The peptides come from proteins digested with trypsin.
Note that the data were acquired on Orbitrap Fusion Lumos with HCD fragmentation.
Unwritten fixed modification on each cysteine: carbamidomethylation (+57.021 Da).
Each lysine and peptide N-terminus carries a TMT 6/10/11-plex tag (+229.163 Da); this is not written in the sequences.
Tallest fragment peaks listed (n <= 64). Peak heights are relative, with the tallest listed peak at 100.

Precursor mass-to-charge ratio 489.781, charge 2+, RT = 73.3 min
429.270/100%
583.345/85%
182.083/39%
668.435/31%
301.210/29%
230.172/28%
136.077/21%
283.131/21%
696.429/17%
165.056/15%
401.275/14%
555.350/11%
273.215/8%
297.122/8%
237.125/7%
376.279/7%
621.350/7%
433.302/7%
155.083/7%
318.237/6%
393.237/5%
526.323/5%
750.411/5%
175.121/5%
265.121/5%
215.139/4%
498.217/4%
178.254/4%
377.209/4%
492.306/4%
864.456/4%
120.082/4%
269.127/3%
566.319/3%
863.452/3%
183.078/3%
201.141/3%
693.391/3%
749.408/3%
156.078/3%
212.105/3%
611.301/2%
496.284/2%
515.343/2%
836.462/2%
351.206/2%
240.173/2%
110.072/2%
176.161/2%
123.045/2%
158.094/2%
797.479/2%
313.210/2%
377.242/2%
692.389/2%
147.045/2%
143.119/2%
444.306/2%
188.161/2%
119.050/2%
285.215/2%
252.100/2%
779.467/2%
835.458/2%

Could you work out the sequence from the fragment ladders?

Precursor m/z 489.781, charge 2+, neutral mass 977.547 Da.

b series, read from the N-terminus, beginning at a proton (1.007):
b1 301.210: +300.203 = A with the terminal +229.16
b2 429.270: +128.060 = Q
b3 526.323: +97.053 = P
b4 583.345: +57.022 = G
b5 696.429: +113.084 = L/I
b6 797.479: +101.050 = T
Remaining mass between the last b ion and MH+ - H2O: 163.07 = Y

The assignment is AQPGITY, and calculation gives its mass as 977.538 Da. The ladders do not distinguish L from I.

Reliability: confident
What each peak is: 429.270 (b2), 583.345 (b4), 182.083 (y1), 668.435 (a5), 301.210 (b1), 230.172 (whole tag), 136.077 (Y immonium), 283.131 (y2), 696.429 (b5), 401.275 (a2), 555.350 (a4), 273.215 (a1), 155.083 (int PG), 526.323 (b3), 265.121 (y2-H2O), 215.139 (int IT), 566.319 (b4-NH3), 797.479 (b6), 779.467 (b6-H2O)